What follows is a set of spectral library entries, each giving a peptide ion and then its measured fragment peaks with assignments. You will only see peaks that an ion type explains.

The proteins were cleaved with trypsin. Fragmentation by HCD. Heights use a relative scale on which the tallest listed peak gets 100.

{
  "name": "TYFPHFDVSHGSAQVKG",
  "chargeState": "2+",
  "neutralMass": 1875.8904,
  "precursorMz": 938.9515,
  "msms": [[204.134,29,"y2"],[207.124,24,"PH-CO internal"],[235.119,71,"PH internal"],[237.123,100,"a2"],[265.118,92,"b2"],[285.135,9,"HF internal"],[303.202,21,"y3"],[382.188,15,"FPH internal"],[412.184,17,"b3"],[497.212,21,"PHFD internal"],[589.331,23,"y6"],[596.281,10,"PHFDV internal"],[646.293,9,"b5"],[646.346,11,"y7"],[684.836,40,"y13²⁺"],[724.852,12,"y14-NH3²⁺"],[733.361,92,"y14²⁺"],[783.414,21,"y8"],[806.898,14,"y15²⁺"],[807.400,17,"y15²⁺ 13C"],[870.440,24,"y9"],[930.435,10,"p-NH3²⁺"],[969.510,13,"y10"],[1084.538,28,"y11"],[1231.606,41,"y12"],[1368.662,19,"y13"],[1465.717,38,"y14"]]
}
Posterior probability: 99%